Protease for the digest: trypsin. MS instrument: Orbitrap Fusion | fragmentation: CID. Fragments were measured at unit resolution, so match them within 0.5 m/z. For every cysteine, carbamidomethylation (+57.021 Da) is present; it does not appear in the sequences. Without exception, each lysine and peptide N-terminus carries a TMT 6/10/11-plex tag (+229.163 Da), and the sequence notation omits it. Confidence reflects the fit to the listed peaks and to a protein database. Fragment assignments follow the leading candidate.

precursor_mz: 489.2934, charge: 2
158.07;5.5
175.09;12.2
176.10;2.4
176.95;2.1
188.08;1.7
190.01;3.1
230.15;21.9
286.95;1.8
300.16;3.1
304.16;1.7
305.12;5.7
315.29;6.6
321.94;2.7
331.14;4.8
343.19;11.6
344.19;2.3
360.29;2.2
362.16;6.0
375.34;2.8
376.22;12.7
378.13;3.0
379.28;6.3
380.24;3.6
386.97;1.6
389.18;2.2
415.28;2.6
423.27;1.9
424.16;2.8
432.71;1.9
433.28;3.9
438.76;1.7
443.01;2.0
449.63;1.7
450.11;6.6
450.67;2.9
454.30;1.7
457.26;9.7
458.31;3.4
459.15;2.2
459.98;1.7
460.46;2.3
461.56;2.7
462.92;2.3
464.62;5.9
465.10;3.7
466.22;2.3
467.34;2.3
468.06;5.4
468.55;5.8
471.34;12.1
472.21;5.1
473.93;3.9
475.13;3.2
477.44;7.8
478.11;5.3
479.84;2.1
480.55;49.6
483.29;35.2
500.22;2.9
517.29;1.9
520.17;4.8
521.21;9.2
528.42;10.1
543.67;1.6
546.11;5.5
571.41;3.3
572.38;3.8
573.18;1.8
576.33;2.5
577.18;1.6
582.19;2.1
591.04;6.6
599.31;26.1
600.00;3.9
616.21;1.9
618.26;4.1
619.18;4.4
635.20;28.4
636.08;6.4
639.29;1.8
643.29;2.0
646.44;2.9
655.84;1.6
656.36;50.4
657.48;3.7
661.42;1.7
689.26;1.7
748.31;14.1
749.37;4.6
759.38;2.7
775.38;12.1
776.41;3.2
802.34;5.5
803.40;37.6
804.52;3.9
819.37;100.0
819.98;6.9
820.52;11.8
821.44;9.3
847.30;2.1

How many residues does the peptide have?
Residues: 7.

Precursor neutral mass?
976.572 Da, i.e. (m/z − 1.00728) × 2.

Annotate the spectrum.
y1-NH3+ (158.07), y1+ (175.09), y2-NH3+ (305.12), a1+ (315.29), b1+ (343.19), y3-NH3+ (362.16), y3+ (379.28), y4+ (450.11), b2+ (457.26), b2+ isotope (458.31), p-H2O++ (480.55), a3+ (500.22), y5+ (521.21), b3+ (528.42), b4+ (599.31), y6-NH3+ (618.26), y6+ (635.20), y6+ isotope (636.08), b5+ (656.36), b5+ isotope (657.48), a6+ (775.38), b6+ (803.40), b6+ isotope (804.52)

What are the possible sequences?
LNAAGFR, probability 0.99